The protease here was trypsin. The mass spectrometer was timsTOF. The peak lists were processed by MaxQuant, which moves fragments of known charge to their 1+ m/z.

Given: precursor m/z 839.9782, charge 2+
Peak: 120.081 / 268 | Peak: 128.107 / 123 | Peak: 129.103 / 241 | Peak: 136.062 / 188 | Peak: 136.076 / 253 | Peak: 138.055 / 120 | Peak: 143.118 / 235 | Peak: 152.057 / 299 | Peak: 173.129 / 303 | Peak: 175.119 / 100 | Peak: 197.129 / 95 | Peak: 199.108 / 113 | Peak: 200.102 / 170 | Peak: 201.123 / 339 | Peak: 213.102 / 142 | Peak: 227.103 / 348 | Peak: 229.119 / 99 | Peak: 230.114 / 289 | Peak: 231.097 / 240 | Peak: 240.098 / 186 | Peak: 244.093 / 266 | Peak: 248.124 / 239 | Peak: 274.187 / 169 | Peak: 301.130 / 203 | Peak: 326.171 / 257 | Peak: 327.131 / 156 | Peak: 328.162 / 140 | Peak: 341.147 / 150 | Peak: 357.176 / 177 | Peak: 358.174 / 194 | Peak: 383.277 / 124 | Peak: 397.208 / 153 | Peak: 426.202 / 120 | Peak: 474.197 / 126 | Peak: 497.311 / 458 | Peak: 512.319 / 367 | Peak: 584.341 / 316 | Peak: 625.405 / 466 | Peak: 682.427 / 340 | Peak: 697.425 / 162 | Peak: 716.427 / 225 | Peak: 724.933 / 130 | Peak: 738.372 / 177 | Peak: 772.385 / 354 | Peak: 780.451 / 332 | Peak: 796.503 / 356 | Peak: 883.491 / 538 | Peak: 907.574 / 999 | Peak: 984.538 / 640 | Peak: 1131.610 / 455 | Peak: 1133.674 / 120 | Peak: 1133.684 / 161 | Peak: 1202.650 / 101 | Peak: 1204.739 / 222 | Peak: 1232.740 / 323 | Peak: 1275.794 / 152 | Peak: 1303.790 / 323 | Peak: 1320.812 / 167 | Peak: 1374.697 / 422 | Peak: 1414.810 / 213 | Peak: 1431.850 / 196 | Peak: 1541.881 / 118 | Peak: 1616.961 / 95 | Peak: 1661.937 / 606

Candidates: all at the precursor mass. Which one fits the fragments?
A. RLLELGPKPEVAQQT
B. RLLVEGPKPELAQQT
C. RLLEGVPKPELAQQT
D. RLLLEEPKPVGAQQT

Select A (RLLELGPKPEVAQQT). Totals of matched b and y ions: 13 for A, 7 for B, 8 for C and 8 for D.

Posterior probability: 0.99
Interpreted peaks: 230.11 is y2-H2O; 231.10 is y2-NH3; 248.12 is y2; 326.17 is internal PEV; 328.16 is internal AQQ; 358.17 is y3-H2O; 383.28 is b3; 397.21 is internal ELGP; 512.32 is b4; 625.41 is b5; 682.43 is b6; 716.43 is b13²⁺; 772.39 is y7; 780.45 is b14²⁺; 907.57 is b8; 1133.67 is b10; 1204.74 is a11; 1232.74 is b11; 1303.79 is b12; 1414.81 is b13-NH3; 1431.85 is b13; 1541.88 is b14-H2O